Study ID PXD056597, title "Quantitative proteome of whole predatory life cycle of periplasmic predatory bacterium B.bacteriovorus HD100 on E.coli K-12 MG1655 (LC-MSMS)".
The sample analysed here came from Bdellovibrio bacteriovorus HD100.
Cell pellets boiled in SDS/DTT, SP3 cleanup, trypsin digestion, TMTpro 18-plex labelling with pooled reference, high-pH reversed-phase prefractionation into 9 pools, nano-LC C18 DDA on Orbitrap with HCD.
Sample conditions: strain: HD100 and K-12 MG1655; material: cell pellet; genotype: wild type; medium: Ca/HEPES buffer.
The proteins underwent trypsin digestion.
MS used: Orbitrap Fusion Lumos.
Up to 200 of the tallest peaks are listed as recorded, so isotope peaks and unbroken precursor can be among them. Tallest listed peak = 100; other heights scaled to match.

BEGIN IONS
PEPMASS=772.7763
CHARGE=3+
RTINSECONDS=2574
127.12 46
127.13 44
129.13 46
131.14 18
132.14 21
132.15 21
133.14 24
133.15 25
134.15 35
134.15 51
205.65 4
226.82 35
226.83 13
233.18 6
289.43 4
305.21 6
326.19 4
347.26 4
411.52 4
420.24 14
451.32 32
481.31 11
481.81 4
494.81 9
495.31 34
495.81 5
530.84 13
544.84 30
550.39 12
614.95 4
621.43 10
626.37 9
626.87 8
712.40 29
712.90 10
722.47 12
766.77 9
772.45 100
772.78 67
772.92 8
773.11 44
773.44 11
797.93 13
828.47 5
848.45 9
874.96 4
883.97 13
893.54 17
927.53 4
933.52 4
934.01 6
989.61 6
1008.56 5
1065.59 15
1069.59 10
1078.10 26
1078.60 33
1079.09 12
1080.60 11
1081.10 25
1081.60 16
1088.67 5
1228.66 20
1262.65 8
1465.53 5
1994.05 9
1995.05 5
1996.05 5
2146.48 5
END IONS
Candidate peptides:
1) (tmtpro)-DK(tmtpro)HVYGDGNTAVK(tmtpro), almost certain, 99%
Mods: a TMTpro tag on the N-terminus, a TMTpro tag on K2 and a TMTpro tag on K13; Elemental formula: C84[13C]21H169N21[15N]6O30; Precursor mass error: +0.7 ppm; Bonds covered: 10 of 12; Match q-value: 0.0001; Source protein: Putative UDP-N-acetylglucosamine-2-epimerase NeuC (neuC, Q6MMF3); Protein positions: 353-365; Organism: Bdellovibrio bacteriovorus
Peak identities: 127.12 [tag reporter], 127.13 [tag reporter], 129.13 [tag reporter], 131.14 [tag reporter], 132.14 [tag reporter], 132.15 [tag reporter], 133.14 [tag reporter], 133.15 [tag reporter], 134.15 [tag reporter], 134.15 [tag reporter], 305.21 [whole tag], 420.24 [b1], 451.32 [y1], 495.31 [b3²⁺], 495.81 [b3²⁺ 13C], 544.84 [b4²⁺], 550.39 [y2], 621.43 [y3], 626.37 [b5²⁺], 626.87 [b5²⁺ 13C], 712.40 [b7²⁺], 712.90 [b7²⁺ 13C], 722.47 [y4], 766.77 [precursor-H2O³⁺], 772.78 [precursor³⁺], 773.11 [precursor³⁺ 13C], 797.93 [b9²⁺], 848.45 [b10²⁺], 874.96 [b11-H2O²⁺], 883.97 [b11²⁺], 893.54 [y6], 989.61 [b3], 1008.56 [y7], 1065.59 [y8], 1088.67 [b4], 1228.66 [y9]